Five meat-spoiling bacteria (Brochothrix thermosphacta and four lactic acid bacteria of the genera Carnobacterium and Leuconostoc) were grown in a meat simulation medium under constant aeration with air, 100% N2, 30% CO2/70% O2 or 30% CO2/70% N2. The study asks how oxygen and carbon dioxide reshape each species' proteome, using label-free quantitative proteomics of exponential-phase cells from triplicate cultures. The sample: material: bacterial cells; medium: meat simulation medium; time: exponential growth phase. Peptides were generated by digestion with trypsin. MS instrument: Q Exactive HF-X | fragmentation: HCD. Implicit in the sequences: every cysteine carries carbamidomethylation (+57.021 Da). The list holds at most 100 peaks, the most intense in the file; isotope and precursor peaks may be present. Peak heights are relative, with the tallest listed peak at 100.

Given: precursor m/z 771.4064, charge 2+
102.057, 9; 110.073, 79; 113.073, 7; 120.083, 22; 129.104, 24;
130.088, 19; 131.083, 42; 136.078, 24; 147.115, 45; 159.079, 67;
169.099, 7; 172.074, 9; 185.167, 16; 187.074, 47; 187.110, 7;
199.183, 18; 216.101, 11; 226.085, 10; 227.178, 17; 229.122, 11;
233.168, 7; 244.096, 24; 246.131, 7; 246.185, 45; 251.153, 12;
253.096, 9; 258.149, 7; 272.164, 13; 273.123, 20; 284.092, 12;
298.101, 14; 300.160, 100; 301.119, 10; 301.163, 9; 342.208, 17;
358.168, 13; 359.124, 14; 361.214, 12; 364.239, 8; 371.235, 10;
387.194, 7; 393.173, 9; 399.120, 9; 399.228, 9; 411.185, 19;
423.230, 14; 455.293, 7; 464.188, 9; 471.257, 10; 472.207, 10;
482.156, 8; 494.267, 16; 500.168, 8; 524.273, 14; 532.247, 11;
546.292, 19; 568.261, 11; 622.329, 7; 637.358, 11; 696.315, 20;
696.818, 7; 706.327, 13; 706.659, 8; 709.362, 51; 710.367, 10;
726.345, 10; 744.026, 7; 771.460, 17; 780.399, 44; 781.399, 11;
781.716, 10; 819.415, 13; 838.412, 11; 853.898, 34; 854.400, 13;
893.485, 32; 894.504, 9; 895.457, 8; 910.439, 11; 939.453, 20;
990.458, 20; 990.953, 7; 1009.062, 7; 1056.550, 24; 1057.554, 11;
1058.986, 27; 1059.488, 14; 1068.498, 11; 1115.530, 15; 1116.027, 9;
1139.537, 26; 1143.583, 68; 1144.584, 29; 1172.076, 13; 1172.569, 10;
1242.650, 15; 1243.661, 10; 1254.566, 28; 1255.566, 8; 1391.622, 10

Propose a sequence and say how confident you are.
#1 GELVSYLASQAFEK: confident, 99%

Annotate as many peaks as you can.
y1 +K: 147.115
y3 +FE: 423.230
y4 +A: 494.267
y5 +Q: 622.329
y6 +S: 709.362
y7 +A: 780.399
y8 +L: 893.485
y9 +Y: 1056.550
y10 +S: 1143.583
y11 +V: 1242.650
b2 +GE: 187.074
b3 +L: 300.160
b4 +V: 399.228
y1-H2O: 129.104
y1-NH3: 130.088
y2-H2O: 258.149
a2: 159.079
a3: 272.164
a4: 371.235
internal ELV: 342.208
imm(E): 102.057
imm(F): 120.083
imm(Y): 136.078
b3 M+1: 301.163
y6 M+1: 710.367
y7 M+1: 781.399
y9 M+1: 1057.554
y10 M+1: 1144.584
y11 M+1: 1243.661

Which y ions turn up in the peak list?
y1, y3, y4, y5, y6, y7, y8, y9, y10 and y11.

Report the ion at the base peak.
The peak at m/z 300.160 is the ion b3, which here means the first 3 residues (GEL), charge 1+.

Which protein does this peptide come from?
Metal-dependent carboxypeptidase (MX635_11445, A0AAW8REU4, Carnobacterium divergens), residues 42 to 55; the same sequence is also encoded elsewhere (other genes: 1).

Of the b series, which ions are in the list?
b2, b3 and b4.